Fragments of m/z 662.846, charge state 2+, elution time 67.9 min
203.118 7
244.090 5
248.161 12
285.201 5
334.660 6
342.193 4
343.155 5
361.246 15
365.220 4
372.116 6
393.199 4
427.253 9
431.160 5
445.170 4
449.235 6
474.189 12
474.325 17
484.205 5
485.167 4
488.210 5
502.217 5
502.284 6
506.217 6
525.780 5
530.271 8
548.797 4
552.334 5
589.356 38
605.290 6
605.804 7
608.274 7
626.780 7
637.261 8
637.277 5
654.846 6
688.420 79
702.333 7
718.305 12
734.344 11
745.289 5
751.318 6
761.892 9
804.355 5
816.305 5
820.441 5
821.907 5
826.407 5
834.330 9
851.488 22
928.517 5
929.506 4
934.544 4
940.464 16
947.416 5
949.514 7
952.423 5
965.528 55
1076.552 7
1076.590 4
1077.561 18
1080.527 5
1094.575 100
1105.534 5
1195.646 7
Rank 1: MVENYVDILTK (99%)
Molecular formula: C59H97N13O19S | Calculated mass: 1323.6744 Da | Source protein: WGR domain-containing protein, predicted DNA-binding domain in MolR (SAMN05444388_102266, A0A1M5IV17) | Protein positions: 989-999 | Protein's organism: Flavobacterium johnsoniae | Residues the ladder does not order: M1-V2, T10-K11
Fragment ions: 248.161 (y2 +TK); 361.246 (y3 +L); 474.325 (y4 +I); 589.356 (y5 +D); 688.420 (y6 +V); 851.488 (y7 +Y); 965.528 (y8 +N); 1094.575 (y9 +E); 637.261 (b5); 1076.552 (y9-18); 1077.561 (y9-17); 834.330 (b7-17); 947.416 (b8-17); 203.118 (a2)

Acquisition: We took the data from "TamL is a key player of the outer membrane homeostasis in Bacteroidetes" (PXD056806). The sample analysed here came from Flavobacterium johnsoniae. Experimental condition: medium: CYE medium. The protease used was trypsin. The mass spectrometer used for acquisition was timsTOF Pro.